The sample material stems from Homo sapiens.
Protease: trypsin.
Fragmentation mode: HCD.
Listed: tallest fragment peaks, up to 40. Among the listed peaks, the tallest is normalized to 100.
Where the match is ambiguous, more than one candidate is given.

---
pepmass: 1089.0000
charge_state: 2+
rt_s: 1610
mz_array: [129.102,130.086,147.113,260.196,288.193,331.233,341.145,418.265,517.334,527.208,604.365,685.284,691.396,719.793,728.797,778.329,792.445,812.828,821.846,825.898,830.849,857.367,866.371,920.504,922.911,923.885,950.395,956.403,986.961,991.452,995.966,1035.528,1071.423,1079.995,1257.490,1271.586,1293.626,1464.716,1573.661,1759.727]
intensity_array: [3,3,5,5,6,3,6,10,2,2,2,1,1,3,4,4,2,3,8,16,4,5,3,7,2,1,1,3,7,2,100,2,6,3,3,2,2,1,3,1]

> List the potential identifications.
ADPGADGEASRDDGATSSVSALK, probability 99%

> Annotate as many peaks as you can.
mz,ion
129.102,y1-H2O
130.086,y1-NH3
147.113,y1
260.196,y2
331.233,y3
341.145,b4
418.265,y4
517.334,y5
527.208,b6
604.365,y6
691.396,y7
792.445,y8
825.898,y17++
920.504,y10
923.885,b20++
950.395,b21-H2O++
986.961,y21-H2O++
995.966,y21++
1035.528,y11
1079.995,precursor-H2O++
1257.490,b13
1464.716,y15
1759.727,b19